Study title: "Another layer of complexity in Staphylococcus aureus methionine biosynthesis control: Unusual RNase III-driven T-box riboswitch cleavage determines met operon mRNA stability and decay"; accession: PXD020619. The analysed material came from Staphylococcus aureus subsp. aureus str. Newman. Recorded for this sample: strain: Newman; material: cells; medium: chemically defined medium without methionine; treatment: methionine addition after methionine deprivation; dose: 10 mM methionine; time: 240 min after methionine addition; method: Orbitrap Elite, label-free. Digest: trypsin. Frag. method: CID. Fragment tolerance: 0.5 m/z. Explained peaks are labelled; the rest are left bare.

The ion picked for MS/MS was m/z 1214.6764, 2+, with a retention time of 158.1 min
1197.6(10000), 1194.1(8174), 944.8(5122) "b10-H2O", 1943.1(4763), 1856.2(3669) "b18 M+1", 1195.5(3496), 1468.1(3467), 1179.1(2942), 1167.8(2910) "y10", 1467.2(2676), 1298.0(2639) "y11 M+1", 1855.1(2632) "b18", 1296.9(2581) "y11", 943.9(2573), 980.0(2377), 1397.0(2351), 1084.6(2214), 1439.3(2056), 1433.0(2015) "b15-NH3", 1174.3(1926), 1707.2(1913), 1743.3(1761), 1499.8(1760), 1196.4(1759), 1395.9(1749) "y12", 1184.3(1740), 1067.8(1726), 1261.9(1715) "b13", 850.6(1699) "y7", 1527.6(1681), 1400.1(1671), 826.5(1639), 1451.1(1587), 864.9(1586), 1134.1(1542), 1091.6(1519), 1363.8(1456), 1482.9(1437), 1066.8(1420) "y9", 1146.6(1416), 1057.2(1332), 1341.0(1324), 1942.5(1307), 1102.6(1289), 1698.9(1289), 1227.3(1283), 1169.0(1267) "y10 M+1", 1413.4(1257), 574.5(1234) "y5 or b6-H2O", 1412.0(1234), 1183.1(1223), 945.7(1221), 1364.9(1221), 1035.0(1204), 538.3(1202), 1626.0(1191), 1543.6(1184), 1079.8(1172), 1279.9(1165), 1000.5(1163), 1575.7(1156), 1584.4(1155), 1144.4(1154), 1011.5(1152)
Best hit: [+26.0157]-AGQPVLLGTVAVETSEYISNLLK
Match probability: 30%
Other candidates: none close
Observed mass: 2427.338 Da